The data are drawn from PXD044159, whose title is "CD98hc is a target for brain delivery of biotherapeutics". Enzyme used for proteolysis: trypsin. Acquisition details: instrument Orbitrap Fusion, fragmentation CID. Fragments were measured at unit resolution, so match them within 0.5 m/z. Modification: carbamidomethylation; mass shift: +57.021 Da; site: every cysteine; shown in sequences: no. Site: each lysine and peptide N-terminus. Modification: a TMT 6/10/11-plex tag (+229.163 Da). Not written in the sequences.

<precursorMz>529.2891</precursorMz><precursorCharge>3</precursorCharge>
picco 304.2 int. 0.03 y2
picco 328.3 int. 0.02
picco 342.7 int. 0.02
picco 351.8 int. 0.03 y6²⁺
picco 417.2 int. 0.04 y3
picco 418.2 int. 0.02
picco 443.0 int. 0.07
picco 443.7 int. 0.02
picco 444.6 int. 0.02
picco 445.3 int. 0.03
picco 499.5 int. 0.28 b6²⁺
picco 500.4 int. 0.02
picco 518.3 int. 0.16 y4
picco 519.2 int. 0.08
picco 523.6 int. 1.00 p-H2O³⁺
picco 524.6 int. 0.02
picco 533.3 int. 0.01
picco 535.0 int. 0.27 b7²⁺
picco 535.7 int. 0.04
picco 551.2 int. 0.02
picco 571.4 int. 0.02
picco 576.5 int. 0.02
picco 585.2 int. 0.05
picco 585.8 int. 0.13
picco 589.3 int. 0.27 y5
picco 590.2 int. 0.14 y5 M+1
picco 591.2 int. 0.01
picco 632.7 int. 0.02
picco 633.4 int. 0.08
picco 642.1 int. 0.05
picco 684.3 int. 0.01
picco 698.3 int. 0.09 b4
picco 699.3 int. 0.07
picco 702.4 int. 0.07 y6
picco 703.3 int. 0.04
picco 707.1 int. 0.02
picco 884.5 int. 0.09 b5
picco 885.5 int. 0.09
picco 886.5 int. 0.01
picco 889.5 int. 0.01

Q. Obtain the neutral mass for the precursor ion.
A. It comes to 1584.845 Da, via (m/z − 1.00728) × 3.

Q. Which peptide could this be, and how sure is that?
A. AYSFWLATIER
Confidence: 99%